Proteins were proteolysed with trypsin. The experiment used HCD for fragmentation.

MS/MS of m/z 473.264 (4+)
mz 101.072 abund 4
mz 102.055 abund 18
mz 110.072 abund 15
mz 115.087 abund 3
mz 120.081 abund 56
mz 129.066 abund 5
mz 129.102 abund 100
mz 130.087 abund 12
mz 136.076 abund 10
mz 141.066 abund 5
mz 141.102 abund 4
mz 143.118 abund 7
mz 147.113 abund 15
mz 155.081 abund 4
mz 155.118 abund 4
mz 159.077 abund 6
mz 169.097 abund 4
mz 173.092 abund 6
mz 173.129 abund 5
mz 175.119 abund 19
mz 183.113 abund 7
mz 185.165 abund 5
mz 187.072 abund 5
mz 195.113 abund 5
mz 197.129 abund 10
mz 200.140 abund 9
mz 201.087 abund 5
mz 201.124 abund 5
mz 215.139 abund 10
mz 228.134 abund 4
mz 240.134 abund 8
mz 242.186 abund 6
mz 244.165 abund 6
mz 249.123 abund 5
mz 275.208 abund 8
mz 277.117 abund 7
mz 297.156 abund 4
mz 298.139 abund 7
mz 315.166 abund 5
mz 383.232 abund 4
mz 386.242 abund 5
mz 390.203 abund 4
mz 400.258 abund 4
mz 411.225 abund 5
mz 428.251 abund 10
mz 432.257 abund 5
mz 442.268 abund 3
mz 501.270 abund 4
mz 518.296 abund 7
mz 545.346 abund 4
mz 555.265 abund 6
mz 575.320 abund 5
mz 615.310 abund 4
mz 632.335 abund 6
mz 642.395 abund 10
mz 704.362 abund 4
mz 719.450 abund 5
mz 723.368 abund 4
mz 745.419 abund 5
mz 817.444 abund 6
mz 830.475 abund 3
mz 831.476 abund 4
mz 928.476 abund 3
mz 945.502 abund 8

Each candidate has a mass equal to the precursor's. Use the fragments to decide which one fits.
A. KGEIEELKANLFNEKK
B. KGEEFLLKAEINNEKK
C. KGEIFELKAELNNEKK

Option C. A count of matched b and y ions gives 5 for A, 9 for B and 11 for C.

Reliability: 99%
Peak labels:
102.055  imm. E
120.081  imm. F
129.102  y1-H2O
130.087  y1-NH3
147.113  y1
169.097  b2-NH3
275.208  y2
297.156  b3-H2O
298.139  b3-NH3
315.166  b3
386.242  y3-H2O
390.203  internal EIF
400.258  a4
411.225  b4-NH3
428.251  b4
442.268  internal ELKA
501.270  y4-NH3
518.296  y4
575.320  b5
615.310  y5-NH3
632.335  y5
704.362  b6
745.419  y6
817.444  b7
928.476  y8-NH3
945.502  y8